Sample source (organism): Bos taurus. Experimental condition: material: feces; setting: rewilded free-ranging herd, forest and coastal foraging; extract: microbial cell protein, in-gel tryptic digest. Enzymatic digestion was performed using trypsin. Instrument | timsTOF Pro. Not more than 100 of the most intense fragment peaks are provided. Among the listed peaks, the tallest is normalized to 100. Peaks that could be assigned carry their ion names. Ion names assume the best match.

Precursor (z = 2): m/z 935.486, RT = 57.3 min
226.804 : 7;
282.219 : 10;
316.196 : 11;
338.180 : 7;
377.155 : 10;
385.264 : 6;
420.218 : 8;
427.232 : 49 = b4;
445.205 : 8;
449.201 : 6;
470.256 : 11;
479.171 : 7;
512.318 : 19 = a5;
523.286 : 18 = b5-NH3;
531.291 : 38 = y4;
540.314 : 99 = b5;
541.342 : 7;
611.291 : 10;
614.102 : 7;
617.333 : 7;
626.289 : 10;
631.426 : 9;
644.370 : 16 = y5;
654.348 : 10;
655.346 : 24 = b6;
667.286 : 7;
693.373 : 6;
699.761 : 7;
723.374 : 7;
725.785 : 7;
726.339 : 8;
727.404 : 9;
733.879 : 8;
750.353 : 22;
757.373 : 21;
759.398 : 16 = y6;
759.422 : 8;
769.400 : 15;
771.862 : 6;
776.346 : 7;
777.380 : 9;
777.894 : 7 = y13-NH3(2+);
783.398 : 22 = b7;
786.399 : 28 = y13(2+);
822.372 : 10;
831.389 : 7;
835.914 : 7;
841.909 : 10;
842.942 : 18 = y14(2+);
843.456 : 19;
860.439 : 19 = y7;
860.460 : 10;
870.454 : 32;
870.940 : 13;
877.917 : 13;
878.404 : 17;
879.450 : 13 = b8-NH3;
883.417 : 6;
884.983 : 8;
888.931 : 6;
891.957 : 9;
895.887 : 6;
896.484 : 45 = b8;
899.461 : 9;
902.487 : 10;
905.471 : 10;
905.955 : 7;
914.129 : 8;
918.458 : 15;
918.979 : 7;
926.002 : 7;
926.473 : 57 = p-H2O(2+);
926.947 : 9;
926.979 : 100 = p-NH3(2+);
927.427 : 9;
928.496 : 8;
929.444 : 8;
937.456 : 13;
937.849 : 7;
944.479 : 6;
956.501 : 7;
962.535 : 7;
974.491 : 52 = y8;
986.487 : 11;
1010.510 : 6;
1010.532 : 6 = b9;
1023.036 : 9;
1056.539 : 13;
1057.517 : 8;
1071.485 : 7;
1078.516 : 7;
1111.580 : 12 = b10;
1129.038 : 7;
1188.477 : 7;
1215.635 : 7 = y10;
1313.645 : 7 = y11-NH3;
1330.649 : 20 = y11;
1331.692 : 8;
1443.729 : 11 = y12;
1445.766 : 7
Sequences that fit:
1) ANLQIDQLNTDLNLER: 99%
Formula: C78H132N24O29 | Theoretical neutral mass: 1868.9592 Da | Matched intensity: 50% | Cleavages seen: 11 of 15 | Residues whose order the peaks leave open: A1-N2, N13-R16